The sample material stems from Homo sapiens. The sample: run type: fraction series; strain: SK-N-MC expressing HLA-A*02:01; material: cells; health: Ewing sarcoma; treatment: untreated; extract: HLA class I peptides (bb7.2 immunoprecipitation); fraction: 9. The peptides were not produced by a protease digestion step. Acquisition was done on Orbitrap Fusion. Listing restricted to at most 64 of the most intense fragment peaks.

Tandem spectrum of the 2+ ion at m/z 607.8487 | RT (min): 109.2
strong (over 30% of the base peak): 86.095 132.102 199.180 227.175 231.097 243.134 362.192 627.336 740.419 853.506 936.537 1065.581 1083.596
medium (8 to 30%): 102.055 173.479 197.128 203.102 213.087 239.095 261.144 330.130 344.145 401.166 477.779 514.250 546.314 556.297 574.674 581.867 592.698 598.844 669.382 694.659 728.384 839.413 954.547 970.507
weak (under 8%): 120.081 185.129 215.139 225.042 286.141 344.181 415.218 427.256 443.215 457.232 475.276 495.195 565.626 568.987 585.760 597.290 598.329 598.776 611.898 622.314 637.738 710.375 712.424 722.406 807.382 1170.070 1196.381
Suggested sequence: LILDDVAITEL
P(correct): 99%
Modified residues: none
Molecular formula: C55H95N11O19
Calculated monoisotopic mass: 1213.6806 Da
Cleavages seen: 6 of 10
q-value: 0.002
Stretches of unproven order: L3-V6
Peak identities: {"immonium L/I": 86.095, "immonium E": 102.055, "y1": 132.102, "int AI": 185.129, "int IT-H2O": 197.128, "a2": 199.180, "int TE-CO": 203.102, "int TE-H2O": 213.087, "int IT": 215.139, "b2": 227.175, "int TE": 231.097, "y2-H2O": 243.134, "y2": 261.144, "int DVA": 286.141, "int DDV": 330.130, "int LDD": 344.145, "y3-H2O": 344.181, "y3": 362.192, "int DDVA": 401.166, "int AITE": 415.218, "int LDDV": 443.215, "int ILDD": 457.232, "y4": 475.276, "y5": 546.314, "parent-H2O++": 598.844, "b6": 669.382, "a7": 712.424, "b7-H2O": 722.406, "b7": 740.419, "b8": 853.506, "b9-H2O": 936.537, "b9": 954.547, "y9-H2O": 970.507, "b10-H2O": 1065.581, "b10": 1083.596}